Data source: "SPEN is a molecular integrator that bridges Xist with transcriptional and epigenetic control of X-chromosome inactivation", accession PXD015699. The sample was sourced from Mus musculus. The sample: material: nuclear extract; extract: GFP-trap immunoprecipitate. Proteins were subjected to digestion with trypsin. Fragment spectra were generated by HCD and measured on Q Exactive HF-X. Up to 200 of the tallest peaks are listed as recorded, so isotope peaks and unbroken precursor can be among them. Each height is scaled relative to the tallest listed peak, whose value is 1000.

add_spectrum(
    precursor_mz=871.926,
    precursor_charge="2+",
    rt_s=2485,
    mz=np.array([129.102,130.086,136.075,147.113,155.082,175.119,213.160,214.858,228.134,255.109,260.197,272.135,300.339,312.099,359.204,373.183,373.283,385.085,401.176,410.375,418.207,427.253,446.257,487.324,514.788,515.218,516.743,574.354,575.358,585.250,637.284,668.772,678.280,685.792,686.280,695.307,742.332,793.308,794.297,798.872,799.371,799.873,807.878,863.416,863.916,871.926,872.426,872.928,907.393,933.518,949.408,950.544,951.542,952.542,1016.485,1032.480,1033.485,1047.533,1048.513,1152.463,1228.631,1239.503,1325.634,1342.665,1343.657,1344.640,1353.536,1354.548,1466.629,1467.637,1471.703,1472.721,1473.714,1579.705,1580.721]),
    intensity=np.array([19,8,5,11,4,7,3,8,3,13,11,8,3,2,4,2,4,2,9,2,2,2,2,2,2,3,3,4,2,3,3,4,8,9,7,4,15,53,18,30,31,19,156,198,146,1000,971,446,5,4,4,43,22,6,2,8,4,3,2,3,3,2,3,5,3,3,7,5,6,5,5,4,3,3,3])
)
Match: DRENYDRGYSNLLK (secure, 99%)
Formula: C74H115N23O26; Calculated mass: 1741.8384 Da; From protein: Probable ATP-dependent RNA helicase DDX5 (Ddx5, Q61656); Residues whose order the peaks leave open: D1-R2, G8-Y9
Interpreted peaks: 129.102 [y1-H2O] | 130.086 [y1-NH3] | 136.075 [immonium Y] | 147.113 [y1] | 228.134 [int. NL] | 255.109 [b2-NH3] | 260.197 [y2] | 272.135 [b2] | 373.183 [a3] | 373.283 [y3] | 401.176 [b3] | 487.324 [y4] | 515.218 [b4] | 574.354 [y5] | 575.358 [y5 M+1] | 585.250 [b9++] | 678.280 [b5] | 685.792 [b11++] | 742.332 [b12++] | 793.308 [b6] | 798.872 [b13++] | 799.371 [b13++ M+1] | 799.873 [b13++ M+2] | 863.416 [precursor-NH3++] | 863.916 [precursor-NH3++ M+1] | 871.926 [precursor++] | 872.426 [precursor++ M+1] | 872.928 [precursor++ M+2] | 933.518 [y8-NH3] | 949.408 [b7] | 950.544 [y8] | 951.542 [y8 M+1] | 952.542 [y8 M+2] | 1152.463 [b9-NH3] | 1228.631 [y10] | 1239.503 [b10-NH3] | 1325.634 [y11-NH3] | 1342.665 [y11] | 1343.657 [y11 M+1] | 1353.536 [b11-NH3] | 1354.548 [b11-NH3 M+1] | 1466.629 [b12-NH3] | 1467.637 [b12-NH3 M+1] | 1471.703 [y12] | 1579.705 [b13-NH3] | 1580.721 [b13-NH3 M+1]